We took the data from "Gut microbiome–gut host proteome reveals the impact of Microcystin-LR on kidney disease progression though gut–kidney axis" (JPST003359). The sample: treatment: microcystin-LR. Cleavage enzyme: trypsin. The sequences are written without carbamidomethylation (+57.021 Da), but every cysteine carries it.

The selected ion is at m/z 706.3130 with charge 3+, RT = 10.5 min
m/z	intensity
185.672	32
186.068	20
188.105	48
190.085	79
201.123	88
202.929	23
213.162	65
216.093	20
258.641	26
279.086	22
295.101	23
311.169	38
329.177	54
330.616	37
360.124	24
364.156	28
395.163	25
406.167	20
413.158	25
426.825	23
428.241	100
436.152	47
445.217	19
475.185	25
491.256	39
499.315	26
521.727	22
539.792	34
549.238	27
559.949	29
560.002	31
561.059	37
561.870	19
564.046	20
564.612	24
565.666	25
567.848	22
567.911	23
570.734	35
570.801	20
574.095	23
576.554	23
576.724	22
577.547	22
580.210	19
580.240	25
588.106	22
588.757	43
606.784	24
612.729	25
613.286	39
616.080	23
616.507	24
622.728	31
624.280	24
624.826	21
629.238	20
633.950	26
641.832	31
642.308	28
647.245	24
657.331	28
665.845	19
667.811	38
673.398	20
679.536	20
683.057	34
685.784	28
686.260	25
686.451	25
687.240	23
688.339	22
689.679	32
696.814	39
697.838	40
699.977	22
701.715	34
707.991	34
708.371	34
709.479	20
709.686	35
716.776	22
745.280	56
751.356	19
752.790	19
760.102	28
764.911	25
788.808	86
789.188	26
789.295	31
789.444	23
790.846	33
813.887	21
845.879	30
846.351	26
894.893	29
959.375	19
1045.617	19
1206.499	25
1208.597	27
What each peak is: y10 = 1206.499 | y12^2 = 716.776 | y13^2 = 745.280 | y14^2 = 788.808 | y16^2 = 894.893 | b2 = 201.123 | b3 = 329.177 | b4 = 428.241 | y4-NH3 = 475.185 | y8-H2O = 959.375 | b3-H2O = 311.169
Rank 1: LSQVLSGPENDHSNM(ox)GQCK (prob. 85%)
Mods: oxidation on M15 | Bonds covered: 7 of 18 | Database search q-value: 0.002 | Residues whose order the peaks leave open: L1-S2, P8-E9, N10-K19